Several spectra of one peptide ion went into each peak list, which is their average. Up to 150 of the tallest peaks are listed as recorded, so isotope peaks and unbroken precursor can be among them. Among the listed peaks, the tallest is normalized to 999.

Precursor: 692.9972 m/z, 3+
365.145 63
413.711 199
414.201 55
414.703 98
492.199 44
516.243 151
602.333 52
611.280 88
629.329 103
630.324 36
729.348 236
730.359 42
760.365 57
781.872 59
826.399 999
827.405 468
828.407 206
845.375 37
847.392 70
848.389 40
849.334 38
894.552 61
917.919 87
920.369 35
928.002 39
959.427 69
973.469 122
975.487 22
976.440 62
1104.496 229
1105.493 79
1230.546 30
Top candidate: LAAMEIMSEQFPGAFSGYK 0.90
PTMs: none | Elemental formula: C94H141N21O28S2 | Calculated monoisotopic mass: 2075.9696 Da | Explained intensity: 74% | Bonds covered: 8 of 18
Ions assigned: 729.348 y7+, 826.399 y8+, 973.469 y9+, 516.243 b5+, 629.329 b6+, 760.365 b7+, 847.392 b8+, 976.440 b9+, 1104.496 b10+, 492.199 int. SEQF, 630.324 b6+ M+1, 730.359 y7+ M+1, 827.405 y8+ M+1, 828.407 y8+ M+2, 848.389 b8+ M+1, 1105.493 b10+ M+1

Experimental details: organism=Zea mays. The experiment used CID for fragmentation.